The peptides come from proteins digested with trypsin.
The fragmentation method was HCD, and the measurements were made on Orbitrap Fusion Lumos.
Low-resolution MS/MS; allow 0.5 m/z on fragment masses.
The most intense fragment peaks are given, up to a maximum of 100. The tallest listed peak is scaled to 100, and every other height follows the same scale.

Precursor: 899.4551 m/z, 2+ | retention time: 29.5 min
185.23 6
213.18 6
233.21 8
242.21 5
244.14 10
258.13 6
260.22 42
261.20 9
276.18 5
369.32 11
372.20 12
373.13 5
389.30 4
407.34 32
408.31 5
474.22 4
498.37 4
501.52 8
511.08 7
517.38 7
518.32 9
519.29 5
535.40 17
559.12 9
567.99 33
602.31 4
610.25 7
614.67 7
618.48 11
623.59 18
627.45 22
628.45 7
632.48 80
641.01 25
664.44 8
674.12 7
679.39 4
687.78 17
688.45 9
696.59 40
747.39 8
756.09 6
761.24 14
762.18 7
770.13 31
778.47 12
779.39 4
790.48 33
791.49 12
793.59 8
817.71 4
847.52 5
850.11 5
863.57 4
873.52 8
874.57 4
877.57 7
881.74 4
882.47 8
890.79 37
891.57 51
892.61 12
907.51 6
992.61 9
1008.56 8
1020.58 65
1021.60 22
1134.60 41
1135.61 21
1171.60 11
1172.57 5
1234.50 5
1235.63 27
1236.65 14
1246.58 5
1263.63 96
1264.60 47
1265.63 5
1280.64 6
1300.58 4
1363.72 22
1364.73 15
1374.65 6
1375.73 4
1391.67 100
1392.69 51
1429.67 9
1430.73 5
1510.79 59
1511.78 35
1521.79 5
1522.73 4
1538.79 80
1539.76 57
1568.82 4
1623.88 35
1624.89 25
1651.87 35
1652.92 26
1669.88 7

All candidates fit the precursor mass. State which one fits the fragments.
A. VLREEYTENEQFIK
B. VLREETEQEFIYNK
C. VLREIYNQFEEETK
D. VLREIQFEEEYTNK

A

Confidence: secure
Fragment assignments: 185.23 -> a2, 213.18 -> b2, 242.21 -> y2-H2O, 260.22 -> y2, 369.32 -> b3, 389.30 -> y3-H2O, 407.34 -> y3, 408.31 -> y3 13C, 498.37 -> b4, 517.38 -> y4-H2O, 518.32 -> y4-NH3, 535.40 -> y4, 567.99 -> b9++, 610.25 -> b5-NH3, 627.45 -> b5, 628.45 -> b5 13C, 632.48 -> b10++, 664.44 -> y5, 696.59 -> b11++, 770.13 -> b12++, 778.47 -> y6, 779.39 -> y6 13C, 790.48 -> b6, 791.49 -> b6 13C, 793.59 -> y12++, 850.11 -> y13++, 863.57 -> a7, 873.52 -> b7-H2O, 890.79 -> precursor-H2O++, 891.57 -> b7, 892.61 -> b7 13C, 907.51 -> y7, 992.61 -> a8, 1008.56 -> y8, 1020.58 -> b8, 1021.60 -> b8 13C, 1134.60 -> b9, 1135.61 -> b9 13C, 1171.60 -> y9, 1172.57 -> y9 13C, 1235.63 -> a10, 1246.58 -> b10-NH3, 1263.63 -> b10, 1264.60 -> b10 13C, 1300.58 -> y10, 1363.72 -> a11, 1374.65 -> b11-NH3, 1375.73 -> b11-NH3 13C, 1391.67 -> b11, 1392.69 -> b11 13C, 1429.67 -> y11, 1430.73 -> y11 13C, 1521.79 -> b12-NH3, 1522.73 -> b12-NH3 13C, 1538.79 -> b12, 1539.76 -> b12 13C, 1568.82 -> y12-NH3, 1651.87 -> b13, 1652.92 -> b13 13C